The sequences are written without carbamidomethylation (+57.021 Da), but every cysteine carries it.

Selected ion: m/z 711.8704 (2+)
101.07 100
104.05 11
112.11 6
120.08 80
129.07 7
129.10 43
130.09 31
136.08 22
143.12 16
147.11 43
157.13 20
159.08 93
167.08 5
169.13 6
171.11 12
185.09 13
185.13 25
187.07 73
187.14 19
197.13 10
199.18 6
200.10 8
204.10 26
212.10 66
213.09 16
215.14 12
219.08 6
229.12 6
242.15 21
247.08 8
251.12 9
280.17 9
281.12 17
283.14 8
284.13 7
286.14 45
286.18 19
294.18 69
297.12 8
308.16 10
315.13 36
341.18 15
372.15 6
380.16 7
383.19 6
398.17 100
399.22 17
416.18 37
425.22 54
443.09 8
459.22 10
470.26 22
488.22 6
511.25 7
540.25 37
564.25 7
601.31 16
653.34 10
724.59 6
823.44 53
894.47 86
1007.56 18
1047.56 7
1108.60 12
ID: DAQTIALGLDMFK
Match confidence: almost certain, 99%
Mods: none
Calculated monoisotopic mass: 1421.7225 Da
Mass error: +2.7 ppm
Cleavages seen: 10 of 12
Precursor neutral mass: 1421.726 Da
Labelled peaks: 104.05 -> immonium M, 120.08 -> immonium F, 129.10 -> y1-H2O, 130.09 -> y1-NH3, 143.12 -> LG-CO internal, 147.11 -> y1, 157.13 -> IA-CO internal, 159.08 -> a2, 171.11 -> LG internal, 185.13 -> IA internal, 187.07 -> b2, 187.14 -> TI-CO internal, 197.13 -> TI-H2O internal, 200.10 -> AQ internal, 215.14 -> TI internal, 219.08 -> DM-CO internal, 229.12 -> LD internal, 242.15 -> ALG internal, 247.08 -> DM internal, 286.14 -> GLD internal, 286.18 -> TIA internal, 294.18 -> y2, 297.12 -> b3-H2O, 315.13 -> b3, 398.17 -> b4-H2O, 399.22 -> LGLD internal, 416.18 -> b4, 425.22 -> y3, 511.25 -> b5-H2O, 540.25 -> y4, 653.34 -> y5, 823.44 -> y7, 894.47 -> y8, 1007.56 -> y9, 1108.60 -> y10

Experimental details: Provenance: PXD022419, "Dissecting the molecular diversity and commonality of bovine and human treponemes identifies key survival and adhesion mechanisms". Recorded for this sample: material: cell pellet. Proteins were digested with trypsin. The mass spectrometer used for acquisition was Q Exactive.